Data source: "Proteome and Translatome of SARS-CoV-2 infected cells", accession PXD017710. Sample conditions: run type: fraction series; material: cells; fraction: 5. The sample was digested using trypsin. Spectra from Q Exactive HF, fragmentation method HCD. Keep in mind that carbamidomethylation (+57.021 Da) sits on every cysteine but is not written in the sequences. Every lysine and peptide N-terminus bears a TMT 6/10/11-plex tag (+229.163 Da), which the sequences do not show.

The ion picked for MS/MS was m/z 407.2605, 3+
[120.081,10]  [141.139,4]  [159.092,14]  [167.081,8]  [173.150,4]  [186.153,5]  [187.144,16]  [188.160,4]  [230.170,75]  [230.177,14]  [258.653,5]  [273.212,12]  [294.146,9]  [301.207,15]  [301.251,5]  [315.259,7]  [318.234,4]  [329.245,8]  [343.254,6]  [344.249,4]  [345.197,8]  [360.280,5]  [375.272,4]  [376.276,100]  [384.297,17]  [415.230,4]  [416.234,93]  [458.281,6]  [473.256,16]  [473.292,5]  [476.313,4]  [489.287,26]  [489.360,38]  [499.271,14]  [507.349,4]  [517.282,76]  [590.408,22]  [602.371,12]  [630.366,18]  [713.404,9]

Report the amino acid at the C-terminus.
Lysine, symbol K.

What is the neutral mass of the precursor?
1218.760 Da [(m/z − 1.00728) × 3].

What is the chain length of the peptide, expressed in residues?
The peptide has 7 residues.

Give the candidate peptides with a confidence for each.
1) ADTLTLK | high

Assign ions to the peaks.
230.170 is cleaved tag; 273.212 is a1; 301.207 is b1; 376.276 is y1; 416.234 is b2; 489.287 is a3; 489.360 is y2; 499.271 is b3-H2O; 517.282 is b3; 590.408 is y3; 602.371 is a4; 630.366 is b4; 713.404 is b5-H2O